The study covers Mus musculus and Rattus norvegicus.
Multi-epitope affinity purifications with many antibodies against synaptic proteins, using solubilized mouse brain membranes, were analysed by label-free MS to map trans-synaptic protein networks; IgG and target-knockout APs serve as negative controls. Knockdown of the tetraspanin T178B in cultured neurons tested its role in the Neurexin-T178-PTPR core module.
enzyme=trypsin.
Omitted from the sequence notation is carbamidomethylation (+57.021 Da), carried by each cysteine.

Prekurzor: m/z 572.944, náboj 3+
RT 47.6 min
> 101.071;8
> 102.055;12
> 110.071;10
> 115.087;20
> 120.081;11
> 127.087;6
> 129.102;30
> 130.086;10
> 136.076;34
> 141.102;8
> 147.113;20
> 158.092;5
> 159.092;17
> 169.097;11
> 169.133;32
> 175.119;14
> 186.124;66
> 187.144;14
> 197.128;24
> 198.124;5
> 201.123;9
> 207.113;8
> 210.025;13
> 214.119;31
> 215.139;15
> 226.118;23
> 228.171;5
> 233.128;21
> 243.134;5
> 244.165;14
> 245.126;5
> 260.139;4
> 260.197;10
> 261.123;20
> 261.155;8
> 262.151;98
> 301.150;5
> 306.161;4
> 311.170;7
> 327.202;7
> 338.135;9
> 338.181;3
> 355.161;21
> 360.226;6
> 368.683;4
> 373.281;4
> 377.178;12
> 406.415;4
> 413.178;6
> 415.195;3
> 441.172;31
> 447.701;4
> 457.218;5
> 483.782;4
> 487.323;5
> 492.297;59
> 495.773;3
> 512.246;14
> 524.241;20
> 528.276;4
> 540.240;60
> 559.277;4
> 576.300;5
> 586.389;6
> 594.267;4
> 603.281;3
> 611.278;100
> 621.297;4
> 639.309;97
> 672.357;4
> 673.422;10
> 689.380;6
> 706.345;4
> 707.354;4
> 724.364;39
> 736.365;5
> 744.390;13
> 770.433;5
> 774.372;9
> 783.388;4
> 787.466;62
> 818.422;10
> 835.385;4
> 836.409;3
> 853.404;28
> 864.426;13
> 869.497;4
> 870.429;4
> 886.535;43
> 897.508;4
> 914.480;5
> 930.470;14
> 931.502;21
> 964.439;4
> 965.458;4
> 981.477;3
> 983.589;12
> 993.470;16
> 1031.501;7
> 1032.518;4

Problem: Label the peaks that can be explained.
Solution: 175.119 y1; 262.151 y2; 377.178 y3; 524.241 y4; 611.278 y5; 724.364 y6; 853.404 y7; 981.477 y8; 707.354 y12++; 441.172 b4; 540.240 b5; 639.309 b6; 736.365 b7; 368.683 b7++; 864.426 b8; 993.470 b9; 158.092 y1-NH3; 245.126 y2-NH3; 706.345 y6-H2O; 835.385 y7-H2O; 964.439 y8-NH3; 621.297 b6-H2O; 413.178 a4; 512.246 a5; 338.181 int(THV); 355.161 int(PQE); 101.071 immonium Q; 102.055 immonium E; 110.071 immonium H; 120.081 immonium F

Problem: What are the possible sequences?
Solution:
1) DSTHVVPQEISFDSR	99%
Looks chimeric with: YPVNSVNILK, 2+, precursor 573.83. Ions: 147.113 y1; 260.197 y2; 261.123 b2; 373.281 y3; 487.323 y4; 586.389 y5; 673.422 y6; 774.372 b7; 787.466 y7; 886.535 y8; 983.589 y9